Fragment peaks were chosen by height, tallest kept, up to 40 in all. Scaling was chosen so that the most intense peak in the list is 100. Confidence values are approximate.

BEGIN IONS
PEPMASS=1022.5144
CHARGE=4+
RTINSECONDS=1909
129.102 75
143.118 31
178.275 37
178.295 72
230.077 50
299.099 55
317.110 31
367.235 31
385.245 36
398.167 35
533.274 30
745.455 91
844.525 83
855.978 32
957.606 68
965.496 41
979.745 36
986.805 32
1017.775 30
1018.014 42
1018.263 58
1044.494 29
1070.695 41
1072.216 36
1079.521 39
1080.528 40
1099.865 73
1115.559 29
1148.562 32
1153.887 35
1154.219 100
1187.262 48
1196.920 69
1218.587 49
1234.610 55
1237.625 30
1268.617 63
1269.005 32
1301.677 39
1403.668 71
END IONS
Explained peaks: 745.455 [y7], 844.525 [y8 +V], 957.606 [y9 +L], 1070.695 [y10 +L], 1115.559 [y28+++], 230.077 [b2 +ND], 317.110 [b3 +S], 299.099 [b3-H2O], 398.167 [b4-H2O], 1018.014 [precursor-H2O++++], 1018.263 [precursor-NH3++++], 533.274 [int. IYQQ]
Best hit: NDSVLDVMHAIYQQNKEHFQDEC(cam)SKLLVGSIVITR
ID confidence: low
Close rivals: n/a

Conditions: Origin (species): Mus musculus. Conditions of this sample: material: chromatoid body from testis; genotype: control (Smg6 floxed, Ngn3-Cre negative); extract: DDX4 immunoprecipitation (chromatoid body isolation). Enzymatic digestion was performed using trypsin. Which instrument and fragmentation? LTQ Orbitrap Elite and HCD.